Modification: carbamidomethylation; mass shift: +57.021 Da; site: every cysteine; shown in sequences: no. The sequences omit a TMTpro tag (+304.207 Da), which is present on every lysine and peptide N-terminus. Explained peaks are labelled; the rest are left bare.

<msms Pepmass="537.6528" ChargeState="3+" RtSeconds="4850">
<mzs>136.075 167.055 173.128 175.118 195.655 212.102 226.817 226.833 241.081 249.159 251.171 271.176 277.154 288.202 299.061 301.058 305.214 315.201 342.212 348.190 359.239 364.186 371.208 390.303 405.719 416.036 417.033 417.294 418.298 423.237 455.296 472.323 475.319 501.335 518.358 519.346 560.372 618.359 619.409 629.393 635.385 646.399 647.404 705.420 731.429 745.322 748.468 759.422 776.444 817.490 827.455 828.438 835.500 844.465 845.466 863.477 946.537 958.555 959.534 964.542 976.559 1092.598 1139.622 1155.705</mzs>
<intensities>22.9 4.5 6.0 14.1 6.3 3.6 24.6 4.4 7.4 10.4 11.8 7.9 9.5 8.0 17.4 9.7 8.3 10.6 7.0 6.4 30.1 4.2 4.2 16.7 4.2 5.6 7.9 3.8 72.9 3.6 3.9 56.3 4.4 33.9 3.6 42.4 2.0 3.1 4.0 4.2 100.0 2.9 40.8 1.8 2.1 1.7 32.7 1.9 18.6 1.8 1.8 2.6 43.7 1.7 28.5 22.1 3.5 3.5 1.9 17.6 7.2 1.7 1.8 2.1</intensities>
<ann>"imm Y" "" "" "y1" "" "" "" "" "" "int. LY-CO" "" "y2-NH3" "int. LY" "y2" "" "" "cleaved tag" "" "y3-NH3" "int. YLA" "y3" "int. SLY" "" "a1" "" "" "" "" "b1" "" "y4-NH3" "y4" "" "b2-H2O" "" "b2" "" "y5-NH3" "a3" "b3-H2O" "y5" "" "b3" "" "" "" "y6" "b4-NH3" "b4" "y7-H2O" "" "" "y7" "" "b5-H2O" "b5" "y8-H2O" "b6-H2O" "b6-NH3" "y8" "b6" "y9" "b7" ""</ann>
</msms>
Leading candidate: ITQESLYLALR
Assignment confidence: 99%
Formula: C67[13C]7H124N16[15N]2O21; Monoisotopic mass: 1609.9364 Da; Intensity explained: 81%; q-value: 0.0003

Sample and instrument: The proteins underwent trypsin digestion. The instrument in this experiment was Orbitrap Fusion Lumos.